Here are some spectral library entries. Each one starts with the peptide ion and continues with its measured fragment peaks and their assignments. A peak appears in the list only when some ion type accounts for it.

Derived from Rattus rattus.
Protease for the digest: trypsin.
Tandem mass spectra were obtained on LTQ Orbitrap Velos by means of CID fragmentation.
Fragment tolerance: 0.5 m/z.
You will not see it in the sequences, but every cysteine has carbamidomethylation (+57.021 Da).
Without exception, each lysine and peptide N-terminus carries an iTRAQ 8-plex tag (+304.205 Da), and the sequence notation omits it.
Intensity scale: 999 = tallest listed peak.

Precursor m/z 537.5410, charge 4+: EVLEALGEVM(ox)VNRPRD
424.0	192	b5²⁺
434.4	76	b1
435.3	17	b1 M+1
458.6	21	y12³⁺
480.5	174	b6²⁺
595.0	999	y10²⁺
646.5	54	b3
647.5	11	b3 M+1
651.6	143	y11²⁺
687.1	104	y12²⁺
751.7	76	y13²⁺
775.6	60	b4
776.5	17	b4 M+1
846.6	178	b5
847.6	61	b5 M+1
Conf.: 99%